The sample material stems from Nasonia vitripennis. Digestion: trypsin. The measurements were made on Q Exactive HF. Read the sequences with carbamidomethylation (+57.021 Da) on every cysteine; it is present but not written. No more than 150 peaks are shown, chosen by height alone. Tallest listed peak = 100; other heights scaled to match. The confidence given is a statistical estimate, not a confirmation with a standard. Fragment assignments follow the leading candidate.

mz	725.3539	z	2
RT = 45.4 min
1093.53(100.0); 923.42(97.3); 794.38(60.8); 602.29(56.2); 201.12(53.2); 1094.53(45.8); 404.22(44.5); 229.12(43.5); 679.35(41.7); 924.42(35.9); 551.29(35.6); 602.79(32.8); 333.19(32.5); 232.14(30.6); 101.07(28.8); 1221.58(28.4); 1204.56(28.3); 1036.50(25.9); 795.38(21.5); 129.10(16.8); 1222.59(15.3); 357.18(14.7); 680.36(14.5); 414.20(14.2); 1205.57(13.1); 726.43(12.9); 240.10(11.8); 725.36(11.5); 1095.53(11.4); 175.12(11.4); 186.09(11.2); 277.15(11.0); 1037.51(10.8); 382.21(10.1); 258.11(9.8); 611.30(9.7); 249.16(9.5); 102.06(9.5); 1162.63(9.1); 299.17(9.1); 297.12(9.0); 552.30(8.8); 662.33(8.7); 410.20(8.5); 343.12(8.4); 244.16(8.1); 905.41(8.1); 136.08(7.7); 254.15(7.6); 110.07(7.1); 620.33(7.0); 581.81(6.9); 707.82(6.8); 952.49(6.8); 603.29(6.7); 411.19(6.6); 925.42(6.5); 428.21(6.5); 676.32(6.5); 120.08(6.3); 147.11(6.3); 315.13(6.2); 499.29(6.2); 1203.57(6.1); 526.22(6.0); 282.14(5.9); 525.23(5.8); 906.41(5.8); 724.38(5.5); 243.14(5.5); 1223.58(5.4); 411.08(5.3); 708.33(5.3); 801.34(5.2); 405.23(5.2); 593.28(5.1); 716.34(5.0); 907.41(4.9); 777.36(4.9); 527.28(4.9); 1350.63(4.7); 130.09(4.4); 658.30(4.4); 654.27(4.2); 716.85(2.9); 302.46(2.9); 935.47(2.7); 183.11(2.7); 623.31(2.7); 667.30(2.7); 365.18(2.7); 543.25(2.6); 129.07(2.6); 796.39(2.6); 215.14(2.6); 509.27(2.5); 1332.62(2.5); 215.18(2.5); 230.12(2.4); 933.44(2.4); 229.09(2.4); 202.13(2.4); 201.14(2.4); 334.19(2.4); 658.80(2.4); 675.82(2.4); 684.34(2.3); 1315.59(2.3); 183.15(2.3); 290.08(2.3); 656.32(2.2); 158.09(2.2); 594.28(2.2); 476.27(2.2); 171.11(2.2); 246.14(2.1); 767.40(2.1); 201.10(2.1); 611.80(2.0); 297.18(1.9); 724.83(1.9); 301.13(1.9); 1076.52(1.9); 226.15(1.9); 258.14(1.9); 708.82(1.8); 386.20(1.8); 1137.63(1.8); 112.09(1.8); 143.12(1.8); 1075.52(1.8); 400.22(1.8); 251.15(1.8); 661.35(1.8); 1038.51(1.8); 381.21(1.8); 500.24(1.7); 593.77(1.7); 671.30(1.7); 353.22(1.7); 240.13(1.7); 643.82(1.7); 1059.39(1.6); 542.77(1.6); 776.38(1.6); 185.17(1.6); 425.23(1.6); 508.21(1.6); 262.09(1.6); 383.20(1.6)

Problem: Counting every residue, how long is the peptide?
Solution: The peptide is 13 residues long.

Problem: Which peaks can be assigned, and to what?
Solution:
y1+ 175.12
y2+ 232.14
y3+ 333.19
y4+ 404.22
y5+ 551.29
y6+ 679.35
y7+ 794.38
y8+ 923.42
y9+ 1036.50
y10+ 1093.53
y11+ 1221.58
y11++ 611.30
y12+ 1350.63
y12++ 675.82
b2+ 229.12
b3+ 357.18
b4+ 414.20
b5+ 527.28
b6+ 656.32
y1-NH3+ 158.09
y6-H2O+ 661.35
y6-NH3+ 662.33
y7-NH3+ 777.36
y8-H2O+ 905.41
y10-H2O+ 1075.52
y11-H2O+ 1203.57
y11-NH3+ 1204.56
y11-H2O++ 602.29
y12-H2O+ 1332.62
y12-NH3++ 667.30
b5-H2O+ 509.27
a2+ 201.12
a4+ 386.20
a5+ 499.29
parent++ 725.36
int(GL-CO) 143.12
int(GL) 171.11
int(QG) 186.09
int(LE-CO) 215.14
int(EQ-H2O) 240.10
int(LE) 243.14
int(EQ) 258.11
int(EQG-H2O) 297.12
int(QGL) 299.17
int(EQG) 315.13
int(EQGL) 428.21
imm Q 101.07
imm E 102.06
imm R-NH3 112.09
imm F 120.08
a2+ 13C 202.13
b2+ 13C 230.12
y3+ 13C 334.19
y4+ 13C 405.23
y5+ 13C 552.30
y11-H2O++ 13C 602.79
y11-H2O++ 13C2 603.29
y11++ 13C 611.80
y6+ 13C 680.36
y7+ 13C 795.38
y7+ 13C2 796.39
y8-H2O+ 13C 906.41
y8-H2O+ 13C2 907.41
y8+ 13C 924.42
y8+ 13C2 925.42
y9+ 13C 1037.51
y9+ 13C2 1038.51
y10+ 13C 1094.53
y10+ 13C2 1095.53
y11-NH3+ 13C 1205.57
y11+ 13C 1222.59
y11+ 13C2 1223.58

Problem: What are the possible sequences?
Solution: VEQGLEDQFATGR (confidence 99%)

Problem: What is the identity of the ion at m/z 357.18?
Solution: You are looking at b3+ at m/z 357.18, which corresponds to the first 3 residues (VEQ), charge 1+.

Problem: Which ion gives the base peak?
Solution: m/z 1093.53 corresponds to y10+, i.e. the last 10 residues (GLEDQFATGR), charge 1+.